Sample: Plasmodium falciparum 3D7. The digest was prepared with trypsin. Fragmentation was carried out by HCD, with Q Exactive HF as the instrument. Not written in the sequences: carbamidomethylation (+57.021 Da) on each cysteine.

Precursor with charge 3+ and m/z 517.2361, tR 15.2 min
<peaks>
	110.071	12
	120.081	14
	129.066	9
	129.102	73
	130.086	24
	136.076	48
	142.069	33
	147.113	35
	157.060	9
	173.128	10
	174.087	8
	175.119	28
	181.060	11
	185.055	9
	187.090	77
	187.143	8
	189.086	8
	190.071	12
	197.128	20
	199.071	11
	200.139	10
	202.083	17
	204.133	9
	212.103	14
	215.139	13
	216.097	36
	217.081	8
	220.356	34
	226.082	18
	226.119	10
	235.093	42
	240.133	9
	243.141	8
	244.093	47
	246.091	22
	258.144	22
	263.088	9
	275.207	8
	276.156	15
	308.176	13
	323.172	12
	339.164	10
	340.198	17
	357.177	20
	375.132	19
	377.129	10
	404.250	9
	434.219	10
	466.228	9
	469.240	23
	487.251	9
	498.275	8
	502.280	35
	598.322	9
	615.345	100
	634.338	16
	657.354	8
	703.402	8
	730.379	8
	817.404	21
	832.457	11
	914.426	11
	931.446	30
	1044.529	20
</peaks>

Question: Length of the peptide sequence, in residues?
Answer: 13 residues in total.

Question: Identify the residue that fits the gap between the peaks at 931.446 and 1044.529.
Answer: A residue mass of 113.084, that of leucine or isoleucine (L/I), matches the observed gap of 113.083.

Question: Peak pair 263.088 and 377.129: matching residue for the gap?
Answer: A difference of 114.041 is observed; it matches asparagine (N), residue mass 114.043.

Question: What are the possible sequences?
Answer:
1) MMNELNSDPNKEK, 0.99

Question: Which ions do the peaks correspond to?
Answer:
ion	m/z
y1	147.113
y2	276.156
y3	404.250
y5	615.345
y5(2+)	308.176
y6	730.379
y7	817.404
y8	931.446
y8(2+)	466.228
y9	1044.529
b2	263.088
b3	377.129
y1-18	129.102
y1-17	130.086
y2-18	258.144
y5-17	598.322
y6-17(2+)	357.177
y8-17	914.426
a2	235.093
internal-PNK	340.198
internal-MNE	375.132
internal-PNKE	469.240

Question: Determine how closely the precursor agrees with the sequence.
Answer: The m/z calculates to 517.2377, so the error is -3.1 ppm.

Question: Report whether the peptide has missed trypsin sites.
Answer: The missed-cleavage count is 1, with no cut after K11.